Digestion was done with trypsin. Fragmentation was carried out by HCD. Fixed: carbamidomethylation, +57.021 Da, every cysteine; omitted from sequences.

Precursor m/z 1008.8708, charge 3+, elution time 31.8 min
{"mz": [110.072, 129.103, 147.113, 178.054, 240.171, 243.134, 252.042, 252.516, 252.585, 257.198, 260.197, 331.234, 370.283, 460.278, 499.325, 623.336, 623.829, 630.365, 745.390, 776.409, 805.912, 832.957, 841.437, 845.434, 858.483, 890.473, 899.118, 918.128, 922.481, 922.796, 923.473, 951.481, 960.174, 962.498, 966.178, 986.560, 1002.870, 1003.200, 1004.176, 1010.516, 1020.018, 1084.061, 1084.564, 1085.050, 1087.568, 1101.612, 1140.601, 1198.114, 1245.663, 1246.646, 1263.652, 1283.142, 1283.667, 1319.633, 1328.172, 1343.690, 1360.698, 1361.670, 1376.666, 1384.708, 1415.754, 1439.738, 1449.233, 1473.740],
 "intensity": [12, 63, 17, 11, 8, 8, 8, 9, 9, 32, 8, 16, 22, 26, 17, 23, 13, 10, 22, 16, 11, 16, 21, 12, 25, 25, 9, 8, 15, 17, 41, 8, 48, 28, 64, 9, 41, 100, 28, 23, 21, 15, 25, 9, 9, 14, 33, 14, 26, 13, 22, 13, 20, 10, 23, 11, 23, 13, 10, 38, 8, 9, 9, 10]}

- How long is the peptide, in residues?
  The peptide is 26 residues long.

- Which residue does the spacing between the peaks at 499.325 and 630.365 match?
  The distance between the peaks is 131.040, which fits the residue mass of methionine (M), 131.040.

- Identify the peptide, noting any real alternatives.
  KKLEMDLKDLEAHIDSANKNRDEAIK (firm, 99%)

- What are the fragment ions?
  110.072 [immonium H], 129.103 [b2^2], 147.113 [y1], 240.171 [b2-17], 243.134 [internal-LE], 257.198 [b2], 260.197 [y2], 331.234 [y3], 370.283 [b3], 460.278 [y4], 499.325 [b4], 623.336 [y11^2], 630.365 [b5], 745.390 [b6], 776.409 [b13^2], 805.912 [y14^2], 832.957 [b14^2], 841.437 [y15^2], 845.434 [y7], 858.483 [b7], 890.473 [b15^2], 923.473 [y24^3], 962.498 [y17^2], 986.560 [b8], 1002.870 [p-18^3], 1003.200 [p-17^3], 1020.018 [y18^2], 1084.061 [y19^2], 1084.564 [b9-17], 1087.568 [y9], 1101.612 [b9], 1140.601 [y20^2], 1198.114 [y21^2], 1245.663 [y11], 1263.652 [y22^2], 1283.142 [b22^2], 1319.633 [y23-17^2], 1328.172 [y23^2], 1360.698 [y12], 1384.708 [y24^2], 1439.738 [b25^2], 1473.740 [y13]